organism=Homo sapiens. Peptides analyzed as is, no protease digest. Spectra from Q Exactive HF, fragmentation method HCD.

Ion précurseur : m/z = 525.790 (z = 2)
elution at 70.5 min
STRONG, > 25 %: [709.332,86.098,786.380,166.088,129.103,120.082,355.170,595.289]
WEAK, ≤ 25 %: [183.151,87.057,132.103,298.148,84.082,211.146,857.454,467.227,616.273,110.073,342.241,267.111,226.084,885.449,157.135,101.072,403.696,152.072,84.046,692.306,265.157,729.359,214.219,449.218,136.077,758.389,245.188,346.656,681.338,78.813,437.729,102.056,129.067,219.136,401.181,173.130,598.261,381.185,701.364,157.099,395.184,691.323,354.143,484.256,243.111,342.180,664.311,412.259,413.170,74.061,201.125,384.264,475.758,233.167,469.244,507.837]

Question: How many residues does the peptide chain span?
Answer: The peptide is 9 residues long.

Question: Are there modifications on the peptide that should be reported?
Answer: No, none to report.

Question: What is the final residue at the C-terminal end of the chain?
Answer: The residue is leucine or isoleucine (L/I).

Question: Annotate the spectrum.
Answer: 709.33 b6 | 86.10 Imm-L/I | 355.17 b6²⁺ | 595.29 b5 | 183.15 int. PL-CO | 87.06 Imm-N | 132.10 y1 | 298.15 b5²⁺ | 211.15 int. PL | 467.23 b4 | 110.07 Imm-H | 342.24 y3 | 267.11 b2 | 101.07 Imm-Q | 403.70 b7²⁺ | 84.05 Imm-E-H2O | 692.31 b6-NH3 | 449.22 b4-H2O | 245.19 y2 | 346.66 b6-NH3²⁺ | 681.34 a6 | 102.06 Imm-E | 173.13 int. SL-CO | 395.18 b7-NH3²⁺ | 691.32 b6-H2O | 354.14 b3 | 243.11 int. QN | 201.13 int. SL

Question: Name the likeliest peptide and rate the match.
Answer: HESLQNPLL - secure, 99%

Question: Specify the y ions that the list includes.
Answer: y1, y2 and y3.

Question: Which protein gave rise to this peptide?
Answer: Zinc finger protein 106 (ZNF106, Q9H2Y7), residues 545 to 553.